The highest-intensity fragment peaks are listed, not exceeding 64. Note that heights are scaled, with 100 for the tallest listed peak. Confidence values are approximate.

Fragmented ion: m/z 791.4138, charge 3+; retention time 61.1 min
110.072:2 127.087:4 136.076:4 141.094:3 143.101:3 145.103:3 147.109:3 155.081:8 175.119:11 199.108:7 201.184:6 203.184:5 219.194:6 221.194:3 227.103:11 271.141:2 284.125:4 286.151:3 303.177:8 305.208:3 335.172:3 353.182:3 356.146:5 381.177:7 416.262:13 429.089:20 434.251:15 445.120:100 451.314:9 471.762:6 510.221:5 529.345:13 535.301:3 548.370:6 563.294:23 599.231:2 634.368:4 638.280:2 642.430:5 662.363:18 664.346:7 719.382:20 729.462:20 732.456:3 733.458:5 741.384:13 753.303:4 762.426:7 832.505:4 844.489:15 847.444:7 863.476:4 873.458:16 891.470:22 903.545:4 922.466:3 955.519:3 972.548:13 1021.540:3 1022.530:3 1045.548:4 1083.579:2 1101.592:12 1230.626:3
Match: (itraq8)-EEVGATPGPEEQDSLLLQR
Certainty: near certain
Elemental formula: C94[13C]7H166N27[15N]O37
Calculated mass: 2371.2174 Da
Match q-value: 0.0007
Identified fragments:
110.072 2 ?
127.087 4 internal PG-28
136.076 4 ?
141.094 3 ?
143.101 3 ?
145.103 3 ?
147.109 3 ?
155.081 8 internal PG
175.119 11 y1
199.108 7 internal TP
201.184 6 ?
203.184 5 ?
219.194 6 ?
221.194 3 ?
227.103 11 internal PE
271.141 2 ?
284.125 4 internal GPE
286.151 3 y2-17
303.177 8 y2
305.208 3 cleaved tag
335.172 3 ?
353.182 3 internal TPGP
356.146 5 internal PEE
381.177 7 internal PGPE
416.262 13 y3
429.089 20 ?
434.251 15 b1
445.120 100 ?
451.314 9 ?
471.762 6 ?
510.221 5 internal PGPEE
529.345 13 y4
535.301 3 a2
548.370 6 ?
563.294 23 b2
599.231 2 internal PEEQD
634.368 4 a3
638.280 2 internal PGPEEQ
642.430 5 y5
662.363 18 b3
664.346 7 y11(2+)
719.382 20 b4
729.462 20 y6
732.456 3 ?
733.458 5 ?
741.384 13 y13(2+)
753.303 4 ?
762.426 7 ?
832.505 4 ?
844.489 15 y7
847.444 7 ?
863.476 4 a6
873.458 16 b6-18
891.470 22 b6
903.545 4 ?
922.466 3 ?
955.519 3 y8-17
972.548 13 y8
1021.540 3 ?
1022.530 3 ?
1045.548 4 b8
1083.579 2 y9-18
1101.592 12 y9
1230.626 3 y10

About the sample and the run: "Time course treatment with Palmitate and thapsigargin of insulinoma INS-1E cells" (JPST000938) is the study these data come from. Source species: Rattus rattus. Sample conditions: material: INS-1E insulinoma cells; strain: INS-1E. Digest: trypsin. Run on LTQ Orbitrap Velos, fragmented with HCD.